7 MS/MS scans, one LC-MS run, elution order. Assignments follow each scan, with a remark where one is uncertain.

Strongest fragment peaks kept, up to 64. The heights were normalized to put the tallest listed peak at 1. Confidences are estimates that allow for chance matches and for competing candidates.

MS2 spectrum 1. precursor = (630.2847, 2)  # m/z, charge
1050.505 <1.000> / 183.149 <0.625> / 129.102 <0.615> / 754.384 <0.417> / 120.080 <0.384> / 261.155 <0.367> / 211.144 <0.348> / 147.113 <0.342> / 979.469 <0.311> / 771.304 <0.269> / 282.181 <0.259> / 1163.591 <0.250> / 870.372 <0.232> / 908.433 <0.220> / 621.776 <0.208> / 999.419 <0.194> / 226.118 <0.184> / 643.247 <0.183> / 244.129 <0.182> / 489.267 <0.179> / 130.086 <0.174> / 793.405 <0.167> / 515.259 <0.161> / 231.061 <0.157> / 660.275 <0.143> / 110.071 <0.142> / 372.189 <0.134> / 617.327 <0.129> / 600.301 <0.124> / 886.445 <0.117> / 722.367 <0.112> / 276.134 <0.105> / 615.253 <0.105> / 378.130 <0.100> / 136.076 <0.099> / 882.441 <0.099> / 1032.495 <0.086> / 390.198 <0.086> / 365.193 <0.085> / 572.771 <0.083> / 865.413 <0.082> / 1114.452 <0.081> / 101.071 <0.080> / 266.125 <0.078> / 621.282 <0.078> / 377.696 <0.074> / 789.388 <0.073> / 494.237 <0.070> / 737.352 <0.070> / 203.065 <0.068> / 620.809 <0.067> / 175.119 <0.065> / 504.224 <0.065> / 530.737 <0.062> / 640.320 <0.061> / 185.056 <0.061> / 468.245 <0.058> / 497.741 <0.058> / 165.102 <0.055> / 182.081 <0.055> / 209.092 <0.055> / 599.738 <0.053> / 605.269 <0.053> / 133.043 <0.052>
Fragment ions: [(147.113, "y1"), (261.155, "y2"), (390.198, "y3"), (489.267, "y4"), (617.327, "y5"), (754.384, "y6"), (377.696, "y6++"), (882.441, "y7"), (515.259, "y8++"), (572.771, "y9++"), (231.061, "b2"), (378.130, "b3"), (643.247, "b5"), (771.304, "b6"), (870.372, "b7"), (999.419, "b8"), (129.102, "y1-H2O"), (130.086, "y1-NH3"), (244.129, "y2-NH3"), (372.189, "y3-H2O"), (600.301, "y5-NH3"), (737.352, "y6-NH3"), (865.413, "y7-NH3"), (203.065, "a2"), (615.253, "a5"), (621.282, "precursor-H2O++"), (621.776, "precursor-NH3++"), (266.125, "internal QH"), (276.134, "internal FQ"), (365.193, "internal HQV"), (494.237, "internal HQVE"), (101.071, "imm. Q"), (110.071, "imm. H"), (120.080, "imm. F")]
Proposed peptide: DDFQHQVENK
Chance of being right: 99%
Mods: none | Share of listed intensity explained: 54% | Observed mass: 1258.555 Da

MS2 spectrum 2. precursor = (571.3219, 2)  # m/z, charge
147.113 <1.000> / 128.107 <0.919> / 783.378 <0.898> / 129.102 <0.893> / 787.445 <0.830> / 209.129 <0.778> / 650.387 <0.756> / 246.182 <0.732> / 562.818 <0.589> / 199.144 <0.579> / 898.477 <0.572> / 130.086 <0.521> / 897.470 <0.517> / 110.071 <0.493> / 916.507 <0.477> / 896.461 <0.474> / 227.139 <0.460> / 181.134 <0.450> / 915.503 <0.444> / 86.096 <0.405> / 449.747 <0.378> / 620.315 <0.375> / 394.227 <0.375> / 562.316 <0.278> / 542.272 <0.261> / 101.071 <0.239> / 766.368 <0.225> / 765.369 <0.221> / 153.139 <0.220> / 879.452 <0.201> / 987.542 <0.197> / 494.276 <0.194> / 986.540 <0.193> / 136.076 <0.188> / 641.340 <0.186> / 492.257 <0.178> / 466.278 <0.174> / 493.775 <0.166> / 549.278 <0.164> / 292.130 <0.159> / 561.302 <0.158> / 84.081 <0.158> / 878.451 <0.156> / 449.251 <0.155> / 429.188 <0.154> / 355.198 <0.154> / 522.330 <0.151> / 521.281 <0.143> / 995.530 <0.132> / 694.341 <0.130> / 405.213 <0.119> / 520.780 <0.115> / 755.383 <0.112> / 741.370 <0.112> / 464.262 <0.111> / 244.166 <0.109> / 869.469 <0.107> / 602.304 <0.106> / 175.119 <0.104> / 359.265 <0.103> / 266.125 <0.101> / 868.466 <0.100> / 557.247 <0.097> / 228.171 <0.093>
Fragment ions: [(147.113, "y1"), (246.182, "y2"), (359.265, "y3"), (522.330, "y4"), (650.387, "y6"), (787.445, "y7"), (394.227, "y7++"), (915.503, "y8"), (986.540, "y9"), (493.775, "y9++"), (227.139, "b2"), (355.198, "b3"), (492.257, "b4"), (549.278, "b5"), (620.315, "b6"), (783.378, "b7"), (896.461, "b8"), (995.530, "b9"), (129.102, "y1-H2O"), (130.086, "y1-NH3"), (228.171, "y2-H2O"), (898.477, "y8-NH3"), (449.747, "y8-NH3++"), (209.129, "b2-H2O"), (602.304, "b6-H2O"), (765.369, "b7-H2O"), (878.451, "b8-H2O"), (128.107, "a1"), (199.144, "a2"), (464.262, "a4"), (521.281, "a5"), (755.383, "a7"), (868.466, "a8"), (562.316, "precursor-H2O++"), (266.125, "internal QH"), (292.130, "internal GAY"), (405.213, "internal GAYI"), (429.188, "internal HGAY"), (84.081, "imm. K-NH3"), (86.096, "imm. L/I"), (101.071, "imm. Q"), (110.071, "imm. H"), (136.076, "imm. Y"), (494.276, "y9++ 13C"), (869.469, "a8 13C"), (897.470, "b8 13C"), (916.507, "y8 13C"), (987.542, "y9 13C")]
Proposed peptide: (ac)-LAQHGAYIVK
Chance of being right: 90%
Mods: acetylation on the N-terminus | Share of listed intensity explained: 84% | Observed mass: 1140.629 Da

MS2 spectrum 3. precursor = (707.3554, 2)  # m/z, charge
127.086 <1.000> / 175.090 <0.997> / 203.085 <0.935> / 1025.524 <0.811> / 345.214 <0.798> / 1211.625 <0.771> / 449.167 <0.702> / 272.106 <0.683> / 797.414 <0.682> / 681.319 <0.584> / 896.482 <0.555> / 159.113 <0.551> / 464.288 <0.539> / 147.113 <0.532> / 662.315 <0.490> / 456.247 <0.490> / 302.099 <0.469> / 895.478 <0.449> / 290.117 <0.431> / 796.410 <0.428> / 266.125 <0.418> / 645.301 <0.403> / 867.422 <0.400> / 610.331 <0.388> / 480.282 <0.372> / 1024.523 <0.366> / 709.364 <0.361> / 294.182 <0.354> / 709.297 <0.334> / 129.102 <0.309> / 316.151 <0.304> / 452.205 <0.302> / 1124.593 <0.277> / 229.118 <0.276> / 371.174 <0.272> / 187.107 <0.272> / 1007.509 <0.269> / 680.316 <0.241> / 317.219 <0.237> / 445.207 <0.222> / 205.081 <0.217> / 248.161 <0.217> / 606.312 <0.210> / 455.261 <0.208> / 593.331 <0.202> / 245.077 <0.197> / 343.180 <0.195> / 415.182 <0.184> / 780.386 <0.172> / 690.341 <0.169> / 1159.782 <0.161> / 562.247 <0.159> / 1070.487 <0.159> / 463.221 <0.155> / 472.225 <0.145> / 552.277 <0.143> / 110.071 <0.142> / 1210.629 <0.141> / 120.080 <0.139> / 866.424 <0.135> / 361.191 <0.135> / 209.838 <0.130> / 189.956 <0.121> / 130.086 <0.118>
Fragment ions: [(147.113, "y1"), (248.161, "y2"), (345.214, "y3"), (610.331, "y5"), (796.410, "y6"), (895.478, "y7"), (1024.523, "y8"), (1210.629, "y10"), (203.085, "b2"), (290.117, "b3"), (129.102, "y1-H2O"), (130.086, "y1-NH3"), (455.261, "y4-H2O"), (456.247, "y4-NH3"), (272.106, "b3-H2O"), (371.174, "b4-H2O"), (175.090, "a2"), (316.151, "internal SVE"), (452.205, "internal WHQ"), (110.071, "imm. H"), (797.414, "y6 13C"), (896.482, "y7 13C"), (1025.524, "y8 13C"), (1211.625, "y10 13C")]
Proposed peptide: AMSVEVWHQPTK with an M+1 precursor
Chance of being right: 99%
Mods: none | Share of listed intensity explained: 49% | Observed mass: 1412.696 Da (M+1 peak)

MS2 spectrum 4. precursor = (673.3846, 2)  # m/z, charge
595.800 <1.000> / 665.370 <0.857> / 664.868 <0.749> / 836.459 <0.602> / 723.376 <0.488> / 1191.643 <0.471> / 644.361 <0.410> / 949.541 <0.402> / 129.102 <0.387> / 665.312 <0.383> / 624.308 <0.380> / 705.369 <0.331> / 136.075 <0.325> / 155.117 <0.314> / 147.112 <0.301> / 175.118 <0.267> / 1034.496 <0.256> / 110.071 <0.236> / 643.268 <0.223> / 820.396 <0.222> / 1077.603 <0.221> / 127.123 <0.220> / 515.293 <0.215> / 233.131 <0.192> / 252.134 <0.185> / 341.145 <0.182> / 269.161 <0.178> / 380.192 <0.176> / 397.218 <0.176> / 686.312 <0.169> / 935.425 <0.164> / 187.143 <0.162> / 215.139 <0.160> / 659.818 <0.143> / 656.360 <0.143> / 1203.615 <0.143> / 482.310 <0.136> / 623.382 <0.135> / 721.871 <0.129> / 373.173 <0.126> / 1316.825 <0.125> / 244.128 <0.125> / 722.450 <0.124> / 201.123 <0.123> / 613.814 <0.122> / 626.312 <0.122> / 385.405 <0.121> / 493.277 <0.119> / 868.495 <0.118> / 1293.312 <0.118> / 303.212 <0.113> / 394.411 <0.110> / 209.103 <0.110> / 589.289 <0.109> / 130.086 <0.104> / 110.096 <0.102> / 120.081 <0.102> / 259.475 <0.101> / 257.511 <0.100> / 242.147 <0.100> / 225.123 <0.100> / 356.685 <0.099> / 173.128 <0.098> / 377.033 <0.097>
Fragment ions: [(175.118, "y1"), (624.308, "y5"), (723.376, "y6"), (836.459, "y7"), (949.541, "y8"), (1077.603, "y9"), (1191.643, "y10"), (155.117, "b1"), (269.161, "b2"), (397.218, "b3"), (623.382, "b5"), (722.450, "b6"), (705.369, "y6-H2O"), (252.134, "b2-NH3"), (380.192, "b3-NH3"), (493.277, "b4-NH3"), (868.495, "b7-NH3"), (127.123, "a1"), (664.868, "precursor-NH3++"), (242.147, "internal QL"), (136.075, "imm. Y"), (665.370, "precursor-NH3++ 13C")]
Proposed peptide: (+26)-KNQLIVYTQGR
Chance of being right: 85%
Mods: an acetaldehyde adduct on the N-terminus | Share of listed intensity explained: 47% | Observed mass: 1344.755 Da

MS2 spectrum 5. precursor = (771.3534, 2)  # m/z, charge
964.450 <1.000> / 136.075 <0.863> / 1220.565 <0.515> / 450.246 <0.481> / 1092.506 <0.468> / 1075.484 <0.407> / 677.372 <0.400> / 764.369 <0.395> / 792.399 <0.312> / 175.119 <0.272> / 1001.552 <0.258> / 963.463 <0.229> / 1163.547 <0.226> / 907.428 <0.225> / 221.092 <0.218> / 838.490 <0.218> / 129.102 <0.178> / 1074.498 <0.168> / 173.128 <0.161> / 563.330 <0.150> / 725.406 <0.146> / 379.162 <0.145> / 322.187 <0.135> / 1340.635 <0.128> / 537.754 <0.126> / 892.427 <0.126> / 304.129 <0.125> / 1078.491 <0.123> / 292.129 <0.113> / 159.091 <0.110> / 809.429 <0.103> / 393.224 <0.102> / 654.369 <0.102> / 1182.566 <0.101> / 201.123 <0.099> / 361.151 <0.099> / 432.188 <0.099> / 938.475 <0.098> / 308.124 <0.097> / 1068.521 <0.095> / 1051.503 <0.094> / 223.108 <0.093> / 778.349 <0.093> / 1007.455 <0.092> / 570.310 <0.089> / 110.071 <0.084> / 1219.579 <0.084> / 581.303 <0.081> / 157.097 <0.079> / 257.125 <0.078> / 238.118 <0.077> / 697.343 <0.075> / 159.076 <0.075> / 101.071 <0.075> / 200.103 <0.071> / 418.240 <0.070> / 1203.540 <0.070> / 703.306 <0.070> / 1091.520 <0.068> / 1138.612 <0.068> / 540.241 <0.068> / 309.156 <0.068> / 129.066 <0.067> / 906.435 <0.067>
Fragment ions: [(175.119, "y1"), (322.187, "y2"), (393.224, "y3"), (450.246, "y4"), (563.330, "y5"), (677.372, "y6"), (792.399, "y7"), (907.428, "y8"), (964.450, "y9"), (1092.506, "y10"), (1163.547, "y11"), (1220.565, "y12"), (159.076, "b2"), (379.162, "b4"), (1074.498, "y10-H2O"), (1075.484, "y10-NH3"), (537.754, "y10-H2O++"), (1203.540, "y12-NH3"), (304.129, "b3-H2O"), (361.151, "b4-H2O"), (432.188, "b5-H2O"), (129.066, "internal GA"), (200.103, "internal AQ"), (221.092, "internal YG"), (257.125, "internal GAQ"), (292.129, "internal YGA"), (308.124, "internal SYG"), (101.071, "imm. Q"), (136.075, "imm. Y")]
Proposed peptide: ASYGAQGN(deam)DNIGAFR
Chance of being right: 98%
Mods: deamidation on N8 | Share of listed intensity explained: 64% | Observed mass: 1540.692 Da

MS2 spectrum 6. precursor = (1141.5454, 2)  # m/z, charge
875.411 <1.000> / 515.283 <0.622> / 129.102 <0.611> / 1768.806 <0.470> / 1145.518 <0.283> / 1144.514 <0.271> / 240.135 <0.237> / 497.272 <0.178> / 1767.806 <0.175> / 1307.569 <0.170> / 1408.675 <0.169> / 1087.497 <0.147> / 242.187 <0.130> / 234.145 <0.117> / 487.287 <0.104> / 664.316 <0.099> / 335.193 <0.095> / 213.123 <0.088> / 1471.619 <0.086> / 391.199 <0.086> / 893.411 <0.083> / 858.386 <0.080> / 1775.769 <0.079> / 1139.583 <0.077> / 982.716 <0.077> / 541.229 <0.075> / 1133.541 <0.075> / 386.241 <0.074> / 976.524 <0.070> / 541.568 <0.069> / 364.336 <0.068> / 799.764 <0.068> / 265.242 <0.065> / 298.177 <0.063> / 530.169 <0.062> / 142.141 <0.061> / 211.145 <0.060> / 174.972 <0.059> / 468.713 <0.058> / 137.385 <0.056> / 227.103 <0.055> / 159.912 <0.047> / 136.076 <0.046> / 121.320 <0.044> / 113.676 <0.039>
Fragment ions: [(234.145, "y2"), (335.193, "y3"), (664.316, "y6"), (875.411, "y8"), (1087.497, "y10"), (1144.514, "y11"), (1307.569, "y12"), (1767.806, "y16"), (386.241, "b4"), (515.283, "b5"), (129.102, "y1-H2O"), (858.386, "y8-NH3"), (240.135, "b3-H2O"), (497.272, "b5-H2O"), (487.287, "a5"), (211.145, "internal PL"), (227.103, "internal EP"), (242.187, "internal IK"), (298.177, "internal PLS"), (541.229, "internal PNGEE(me)"), (136.076, "imm. Y"), (1145.518, "y11 13C")]
Proposed peptide: GSIKEPLSYYGPDPNGEE(me)TSK
Chance of being right: 20%
Lower-ranked matches: GSIKEPLSYYGPDPNGE(me)ETSK (prob. 20%)
Observed mass: 2281.076 Da

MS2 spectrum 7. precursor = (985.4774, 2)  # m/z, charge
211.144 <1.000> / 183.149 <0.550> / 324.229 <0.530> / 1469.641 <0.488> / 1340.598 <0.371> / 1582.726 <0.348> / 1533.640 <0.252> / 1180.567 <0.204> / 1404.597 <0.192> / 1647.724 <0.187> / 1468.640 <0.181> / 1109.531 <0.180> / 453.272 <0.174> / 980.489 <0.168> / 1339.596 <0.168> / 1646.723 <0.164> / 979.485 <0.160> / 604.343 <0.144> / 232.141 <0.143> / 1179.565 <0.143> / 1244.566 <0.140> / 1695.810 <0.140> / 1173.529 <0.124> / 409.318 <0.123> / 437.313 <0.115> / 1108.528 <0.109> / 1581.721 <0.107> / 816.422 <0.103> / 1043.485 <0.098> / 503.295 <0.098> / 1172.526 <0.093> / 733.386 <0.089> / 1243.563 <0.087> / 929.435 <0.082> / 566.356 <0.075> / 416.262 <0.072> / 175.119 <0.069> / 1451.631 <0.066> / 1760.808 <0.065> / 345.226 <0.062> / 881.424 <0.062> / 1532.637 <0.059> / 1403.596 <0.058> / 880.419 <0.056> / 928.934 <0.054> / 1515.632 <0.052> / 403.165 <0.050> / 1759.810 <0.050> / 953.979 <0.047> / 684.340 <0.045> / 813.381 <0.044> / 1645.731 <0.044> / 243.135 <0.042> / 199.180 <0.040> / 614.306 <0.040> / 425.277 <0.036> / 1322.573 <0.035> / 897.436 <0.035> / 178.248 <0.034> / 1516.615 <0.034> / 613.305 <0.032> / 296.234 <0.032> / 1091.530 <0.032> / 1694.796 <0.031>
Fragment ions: [(175.119, "y1"), (232.141, "y2"), (345.226, "y3"), (416.262, "y4"), (503.295, "y5"), (604.343, "y6"), (733.386, "y7"), (880.419, "y8"), (1043.485, "y9"), (1172.526, "y10"), (1243.563, "y11"), (1403.596, "y12"), (1532.637, "y13"), (1645.731, "y14"), (211.144, "b2"), (324.229, "b3"), (437.313, "b4"), (566.356, "b5"), (816.422, "y8-CH4SO"), (979.485, "y9-CH4SO"), (1108.528, "y10-CH4SO"), (1179.565, "y11-CH4SO"), (1339.596, "y12-CH4SO"), (1468.640, "y13-CH4SO"), (1581.721, "y14-CH4SO"), (183.149, "a2"), (296.234, "a3"), (409.318, "a4"), (243.135, "internal IE"), (403.165, "internal IEC(cam)"), (453.272, "internal PIIE"), (613.305, "internal PIIEC(cam)"), (684.340, "internal PIIEC(cam)A"), (614.306, "internal PIIEC(cam) 13C"), (881.424, "y8 13C"), (980.489, "y9-CH4SO 13C"), (1109.531, "y10-CH4SO 13C"), (1173.529, "y10 13C"), (1180.567, "y11-CH4SO 13C"), (1244.566, "y11 13C"), (1340.598, "y12-CH4SO 13C"), (1404.597, "y12 13C"), (1469.641, "y13-CH4SO 13C"), (1533.640, "y13 13C"), (1582.726, "y14-CH4SO 13C"), (1646.723, "y14 13C"), (1647.724, "y14 13C2")]
Proposed peptide: IPIIEC(cam)AEYM(ox)ETSALGR with an M+1 precursor
Chance of being right: 99%
Mods: carbamidomethylation on C6 and oxidation on M10 | Share of listed intensity explained: 90% | Observed mass: 1968.940 Da (M+1 peak)

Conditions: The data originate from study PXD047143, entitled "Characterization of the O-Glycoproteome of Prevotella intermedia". Sample source (organism): Prevotella intermedia ATCC 25611 = DSM 20706. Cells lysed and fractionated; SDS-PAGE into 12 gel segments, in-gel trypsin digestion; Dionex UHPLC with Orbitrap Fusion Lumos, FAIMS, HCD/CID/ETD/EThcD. Recorded for this sample: strain: ATCC 25611. The digest was prepared with trypsin. Recorded on Orbitrap Fusion Lumos.